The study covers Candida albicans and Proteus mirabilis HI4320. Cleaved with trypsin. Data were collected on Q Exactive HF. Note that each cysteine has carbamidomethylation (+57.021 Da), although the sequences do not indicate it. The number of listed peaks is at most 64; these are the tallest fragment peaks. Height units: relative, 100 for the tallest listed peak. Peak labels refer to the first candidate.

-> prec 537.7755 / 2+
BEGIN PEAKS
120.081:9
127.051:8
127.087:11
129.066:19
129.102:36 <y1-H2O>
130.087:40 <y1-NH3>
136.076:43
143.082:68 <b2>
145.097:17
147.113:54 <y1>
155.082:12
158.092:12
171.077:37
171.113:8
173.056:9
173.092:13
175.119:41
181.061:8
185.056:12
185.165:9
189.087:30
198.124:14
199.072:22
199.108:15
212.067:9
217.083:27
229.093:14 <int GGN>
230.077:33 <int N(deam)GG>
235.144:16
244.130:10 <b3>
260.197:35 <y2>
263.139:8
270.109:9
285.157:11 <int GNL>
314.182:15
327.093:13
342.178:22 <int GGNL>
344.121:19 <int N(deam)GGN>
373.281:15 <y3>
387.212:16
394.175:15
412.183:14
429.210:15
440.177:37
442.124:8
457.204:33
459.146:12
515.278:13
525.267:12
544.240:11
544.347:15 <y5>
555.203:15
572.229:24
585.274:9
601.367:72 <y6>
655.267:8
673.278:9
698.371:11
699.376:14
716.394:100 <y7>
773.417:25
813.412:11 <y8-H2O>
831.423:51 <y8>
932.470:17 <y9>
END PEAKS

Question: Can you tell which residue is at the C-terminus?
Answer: Lysine, K.

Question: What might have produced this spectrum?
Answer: AATDN(deam)GGNLIK
Conf.: 99%

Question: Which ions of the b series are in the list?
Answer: b2 and b3.

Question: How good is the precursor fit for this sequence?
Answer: Calculated m/z: 537.7749; error: +1.1 ppm.

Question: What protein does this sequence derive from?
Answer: ATP synthase gamma chain (atpG, B4F0E6, Proteus mirabilis), residues 249 to 259.